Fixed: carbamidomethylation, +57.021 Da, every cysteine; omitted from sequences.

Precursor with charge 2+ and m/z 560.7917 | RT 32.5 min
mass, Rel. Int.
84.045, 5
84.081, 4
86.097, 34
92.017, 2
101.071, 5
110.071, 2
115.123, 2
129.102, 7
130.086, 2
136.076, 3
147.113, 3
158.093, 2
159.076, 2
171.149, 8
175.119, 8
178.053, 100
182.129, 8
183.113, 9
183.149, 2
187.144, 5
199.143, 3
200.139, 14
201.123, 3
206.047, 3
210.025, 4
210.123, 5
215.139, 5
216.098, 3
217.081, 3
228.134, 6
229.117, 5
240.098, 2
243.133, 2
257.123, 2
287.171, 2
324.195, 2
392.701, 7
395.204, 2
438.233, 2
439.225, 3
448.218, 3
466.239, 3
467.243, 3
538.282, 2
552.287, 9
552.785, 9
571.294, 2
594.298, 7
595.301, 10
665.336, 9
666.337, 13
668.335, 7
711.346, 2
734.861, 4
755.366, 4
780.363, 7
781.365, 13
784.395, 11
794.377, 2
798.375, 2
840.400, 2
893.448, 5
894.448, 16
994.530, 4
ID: QVLDAGAAYGR, probability 99%
PTMs: none; Elemental formula: C48H77N15O16; Monoisotopic mass: 1119.5673 Da; Error: +1.4 ppm; Explained intensity: 27%; Bonds covered: 7 of 10; Organism: Amycolatopsis mediterranei; Measured neutral mass: 1119.569 Da; Order not shown by the fragments: Q1-V2, G6-A7, Y9-G10
Interpreted peaks:
  84.045 imm. Q-NH3
  86.097 imm. L/I
  101.071 a1
  136.076 imm. Y
  158.093 y1-NH3
  175.119 y1
  200.139 a2
  210.123 b2-H2O
  228.134 b2
  324.195 b3-NH3
  395.204 y3
  438.233 b4-H2O
  466.239 y4
  594.298 y6
  665.336 y7
  780.363 y8
  893.448 y9

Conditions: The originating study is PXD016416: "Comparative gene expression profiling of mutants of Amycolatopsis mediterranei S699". Taxon: Amycolatopsis mediterranei S699. Sample details: material: cells. The protease used was trypsin. MS instrument: Q Exactive.